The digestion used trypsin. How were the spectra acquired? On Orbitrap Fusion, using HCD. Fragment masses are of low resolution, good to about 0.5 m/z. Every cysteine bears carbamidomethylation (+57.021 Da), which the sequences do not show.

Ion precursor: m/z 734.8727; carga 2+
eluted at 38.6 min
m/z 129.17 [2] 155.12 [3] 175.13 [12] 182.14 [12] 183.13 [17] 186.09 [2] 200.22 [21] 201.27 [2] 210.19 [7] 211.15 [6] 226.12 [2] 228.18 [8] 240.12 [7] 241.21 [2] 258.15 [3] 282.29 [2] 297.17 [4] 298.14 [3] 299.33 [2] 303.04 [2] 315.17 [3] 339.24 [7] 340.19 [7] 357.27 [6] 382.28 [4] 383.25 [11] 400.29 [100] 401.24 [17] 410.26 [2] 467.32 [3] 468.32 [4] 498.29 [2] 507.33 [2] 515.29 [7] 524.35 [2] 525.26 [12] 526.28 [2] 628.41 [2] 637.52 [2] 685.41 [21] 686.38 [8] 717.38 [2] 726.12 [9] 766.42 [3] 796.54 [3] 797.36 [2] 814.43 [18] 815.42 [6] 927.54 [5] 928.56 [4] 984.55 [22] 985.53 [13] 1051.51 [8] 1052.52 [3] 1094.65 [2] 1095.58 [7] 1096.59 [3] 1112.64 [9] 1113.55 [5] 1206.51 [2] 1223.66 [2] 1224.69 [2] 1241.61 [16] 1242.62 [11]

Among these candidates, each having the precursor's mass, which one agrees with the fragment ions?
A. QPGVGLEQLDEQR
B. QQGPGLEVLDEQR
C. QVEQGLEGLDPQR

Result: C, QVEQGLEGLDPQR. Matched b and y ions per candidate: 5 for A, 3 for B and 13 for C.

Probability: 99%
Identified fragments: 175.13: y1, 400.29: y3, 515.29: y4, 628.41: y5, 685.41: y6, 814.43: y7, 927.54: y8, 984.55: y9, 1112.64: y10, 1241.61: y11, 228.18: b2, 357.27: b3, 382.28: y3-H2O, 383.25: y3-NH3, 498.29: y4-NH3, 796.54: y7-H2O, 1094.65: y10-H2O, 1095.58: y10-NH3, 1223.66: y11-H2O, 210.19: b2-H2O, 339.24: b3-H2O, 467.32: b4-H2O, 468.32: b4-NH3, 524.35: b5-H2O, 525.26: b5-NH3, 766.42: b7-H2O, 1051.51: b10-H2O, 200.22: a2, 726.12: prec-H2O^2, 401.24: y3 13C, 526.28: b5-NH3 13C, 686.38: y6 13C, 815.42: y7 13C, 928.56: y8 13C, 985.53: y9 13C, 1096.59: y10-NH3 13C, 1113.55: y10 13C, 1242.62: y11 13C